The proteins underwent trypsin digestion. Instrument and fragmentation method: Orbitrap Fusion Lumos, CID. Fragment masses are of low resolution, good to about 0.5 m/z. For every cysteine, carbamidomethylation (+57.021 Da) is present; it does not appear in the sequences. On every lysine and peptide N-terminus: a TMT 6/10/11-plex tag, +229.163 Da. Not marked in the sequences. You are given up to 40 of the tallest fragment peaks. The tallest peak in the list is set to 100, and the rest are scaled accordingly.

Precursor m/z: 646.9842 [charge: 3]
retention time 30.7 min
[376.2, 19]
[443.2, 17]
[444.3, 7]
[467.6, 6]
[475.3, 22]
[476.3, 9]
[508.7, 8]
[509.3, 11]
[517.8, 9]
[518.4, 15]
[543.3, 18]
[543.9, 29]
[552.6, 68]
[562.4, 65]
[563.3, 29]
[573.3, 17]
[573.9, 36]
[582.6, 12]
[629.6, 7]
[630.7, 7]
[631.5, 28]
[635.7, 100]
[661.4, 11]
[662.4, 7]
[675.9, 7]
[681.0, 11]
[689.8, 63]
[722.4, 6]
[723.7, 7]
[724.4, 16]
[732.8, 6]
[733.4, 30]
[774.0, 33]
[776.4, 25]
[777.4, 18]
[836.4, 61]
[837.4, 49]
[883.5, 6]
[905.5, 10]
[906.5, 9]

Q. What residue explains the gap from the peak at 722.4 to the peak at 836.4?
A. Gap: 114.0 | Match: asparagine (N) | Residue mass: 114.0

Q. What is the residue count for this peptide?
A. 16 residues in total.

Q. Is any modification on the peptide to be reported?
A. No modifications to list.

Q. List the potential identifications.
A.
* YNTGGNPTEDVSVNSR [confident]

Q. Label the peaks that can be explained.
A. 376.2 y3 | 475.3 y4 | 476.3 y4 M+1 | 517.8 b8(2+) | 543.3 y10-H2O(2+) | 552.6 y10(2+) | 562.4 y5 | 563.3 y5 M+1 | 573.3 b9-H2O(2+) | 582.6 b9(2+) | 630.7 b10-H2O(2+) | 661.4 y6 | 689.8 b11(2+) | 722.4 b5 | 732.8 b12(2+) | 774.0 y15(2+) | 776.4 y7 | 836.4 b6 | 905.5 y8

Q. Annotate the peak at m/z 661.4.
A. For m/z 661.4, the assignment is y6: the last 6 residues (VSVNSR), charge 1+.